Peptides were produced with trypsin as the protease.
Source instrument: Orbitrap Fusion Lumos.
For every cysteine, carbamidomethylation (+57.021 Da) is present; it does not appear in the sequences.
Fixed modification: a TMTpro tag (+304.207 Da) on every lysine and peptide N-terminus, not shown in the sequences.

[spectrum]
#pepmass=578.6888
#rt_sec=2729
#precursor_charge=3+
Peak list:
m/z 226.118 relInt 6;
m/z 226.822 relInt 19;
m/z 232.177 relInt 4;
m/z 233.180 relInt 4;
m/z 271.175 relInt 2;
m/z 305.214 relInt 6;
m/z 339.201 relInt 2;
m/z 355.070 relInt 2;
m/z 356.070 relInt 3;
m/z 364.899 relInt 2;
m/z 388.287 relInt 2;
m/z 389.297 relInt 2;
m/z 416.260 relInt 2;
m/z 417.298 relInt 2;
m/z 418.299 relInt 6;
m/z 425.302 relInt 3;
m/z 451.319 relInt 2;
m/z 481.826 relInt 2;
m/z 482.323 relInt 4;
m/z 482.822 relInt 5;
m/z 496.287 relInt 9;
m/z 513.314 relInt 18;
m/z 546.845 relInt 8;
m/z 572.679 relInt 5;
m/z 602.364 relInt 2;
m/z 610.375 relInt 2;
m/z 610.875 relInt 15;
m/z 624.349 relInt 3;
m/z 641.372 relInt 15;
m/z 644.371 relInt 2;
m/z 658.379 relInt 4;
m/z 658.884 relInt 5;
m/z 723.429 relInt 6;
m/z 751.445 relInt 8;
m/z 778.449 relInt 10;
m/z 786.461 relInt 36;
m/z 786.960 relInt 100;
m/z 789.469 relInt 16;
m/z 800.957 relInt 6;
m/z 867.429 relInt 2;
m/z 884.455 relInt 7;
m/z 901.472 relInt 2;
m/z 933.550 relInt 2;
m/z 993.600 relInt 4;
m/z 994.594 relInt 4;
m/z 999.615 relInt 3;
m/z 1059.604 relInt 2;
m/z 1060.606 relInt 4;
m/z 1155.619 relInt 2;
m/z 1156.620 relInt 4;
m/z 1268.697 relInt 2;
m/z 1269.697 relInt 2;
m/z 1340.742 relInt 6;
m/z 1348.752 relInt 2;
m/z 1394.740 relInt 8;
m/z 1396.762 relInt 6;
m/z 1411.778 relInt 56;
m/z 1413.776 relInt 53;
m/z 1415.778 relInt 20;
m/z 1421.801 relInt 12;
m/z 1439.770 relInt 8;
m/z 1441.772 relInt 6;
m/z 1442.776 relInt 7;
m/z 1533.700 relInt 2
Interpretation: LKNEQPQIR, probability 90%
Formula: C64[13C]14H134N18[15N]4O21
Theoretical neutral mass: 1733.0445 Da
Matched intensity: 15%
Order taken from the database: Q7-R9
Assignments: 271.18 y2-NH3, 305.21 cleaved tag, 416.26 y3, 418.30 b1, 482.82 b3^2, 496.29 y4-NH3, 513.31 y4, 572.68 precursor-H2O^3, 602.36 b5-H2O^2, 624.35 y5-NH3, 641.37 y5, 658.88 y8^2, 867.43 y7-NH3, 884.46 y7